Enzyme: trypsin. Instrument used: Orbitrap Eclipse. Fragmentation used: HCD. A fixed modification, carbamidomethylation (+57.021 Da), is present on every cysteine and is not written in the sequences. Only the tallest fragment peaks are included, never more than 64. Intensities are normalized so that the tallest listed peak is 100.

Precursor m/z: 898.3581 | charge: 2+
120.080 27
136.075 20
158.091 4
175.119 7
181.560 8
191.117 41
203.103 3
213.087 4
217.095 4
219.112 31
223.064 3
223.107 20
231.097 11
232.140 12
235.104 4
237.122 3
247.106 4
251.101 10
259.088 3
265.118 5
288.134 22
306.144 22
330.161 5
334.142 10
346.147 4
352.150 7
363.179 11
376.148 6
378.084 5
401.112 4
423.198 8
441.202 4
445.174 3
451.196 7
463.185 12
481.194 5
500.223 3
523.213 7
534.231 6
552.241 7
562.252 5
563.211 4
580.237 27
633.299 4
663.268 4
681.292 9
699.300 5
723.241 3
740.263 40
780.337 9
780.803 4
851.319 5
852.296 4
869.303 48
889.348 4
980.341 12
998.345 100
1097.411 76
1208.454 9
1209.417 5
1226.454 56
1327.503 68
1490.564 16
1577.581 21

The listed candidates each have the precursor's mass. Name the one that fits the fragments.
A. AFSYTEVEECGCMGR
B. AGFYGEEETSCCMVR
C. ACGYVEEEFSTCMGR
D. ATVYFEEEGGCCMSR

AFSYTEVEECGCMGR, option A. For the b and y ions, the match counts are 16 for A, 1 for B, 4 for C and 1 for D.

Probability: 99%
Identified fragments: 175.119 y1 +R, 232.140 y2 +G, 363.179 y3 +M, 523.213 y4 +C, 580.237 y5 +G, 740.263 y6 +C, 869.303 y7 +E, 998.345 y8 +E, 1097.411 y9 +V, 1226.454 y10 +E, 1327.503 y11 +T, 1490.564 y12 +Y, 1577.581 y13 +S, 219.112 b2 +AF, 306.144 b3 +S, 699.300 b6 +YTE, 158.091 y1-17, 563.211 y5-17, 723.241 y6-17, 980.341 y8-18, 1208.454 y10-18, 1209.417 y10-17, 288.134 b3-18, 451.196 b4-18, 552.241 b5-18, 681.292 b6-18, 191.117 a2, 889.348 precursor-18^2+, 203.103 int. TE-28, 213.087 int. TE-18, 223.107 int. SY-28, 231.097 int. TE, 237.122 int. YT-28, 247.106 int. YT-18, 251.101 int. SY, 265.118 int. YT, 334.142 int. SYT-18, 352.150 int. SYT, 481.194 int. SYTE, 120.080 imm. F, 136.075 imm. Y